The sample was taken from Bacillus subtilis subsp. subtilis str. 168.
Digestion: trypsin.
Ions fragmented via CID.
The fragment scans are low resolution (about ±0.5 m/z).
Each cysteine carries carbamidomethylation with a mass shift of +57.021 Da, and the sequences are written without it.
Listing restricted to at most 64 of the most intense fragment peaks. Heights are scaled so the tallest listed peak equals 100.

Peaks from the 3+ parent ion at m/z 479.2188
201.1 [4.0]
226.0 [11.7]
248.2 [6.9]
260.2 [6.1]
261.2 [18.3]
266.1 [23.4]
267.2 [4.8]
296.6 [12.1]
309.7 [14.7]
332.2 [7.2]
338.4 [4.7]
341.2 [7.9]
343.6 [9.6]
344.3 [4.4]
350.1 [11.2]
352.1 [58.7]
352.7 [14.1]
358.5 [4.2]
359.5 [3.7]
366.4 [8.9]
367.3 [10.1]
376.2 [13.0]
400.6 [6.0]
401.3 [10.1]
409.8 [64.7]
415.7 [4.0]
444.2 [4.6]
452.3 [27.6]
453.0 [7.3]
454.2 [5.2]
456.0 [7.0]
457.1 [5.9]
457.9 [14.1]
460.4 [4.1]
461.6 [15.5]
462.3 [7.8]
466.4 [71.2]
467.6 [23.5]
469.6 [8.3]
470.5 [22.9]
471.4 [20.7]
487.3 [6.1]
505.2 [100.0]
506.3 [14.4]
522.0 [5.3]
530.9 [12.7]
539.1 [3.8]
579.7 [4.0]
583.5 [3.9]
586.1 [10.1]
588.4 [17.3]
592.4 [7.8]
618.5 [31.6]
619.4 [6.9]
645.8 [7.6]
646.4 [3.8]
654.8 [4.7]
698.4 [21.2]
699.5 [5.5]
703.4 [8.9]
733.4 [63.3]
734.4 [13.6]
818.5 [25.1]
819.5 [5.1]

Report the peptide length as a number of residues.
Its length is 13 residues.

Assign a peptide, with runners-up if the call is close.
1. AGHPDPQDIEDNK (confident)

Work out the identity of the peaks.
261.2 y2 | 376.2 y3 | 505.2 y4 | 618.5 y5 | 309.7 y5++ | 733.4 y6 | 367.3 y6++ | 586.1 y10++ | 266.1 b3 | 703.4 b7 | 352.1 b7++ | 818.5 b8 | 409.8 b8++ | 466.4 b9++ | 530.9 b10++ | 588.4 b11++ | 487.3 y4-H2O | 248.2 b3-H2O | 506.3 y4 iso1 | 619.4 y5 iso1 | 734.4 y6 iso1 | 819.5 b8 iso1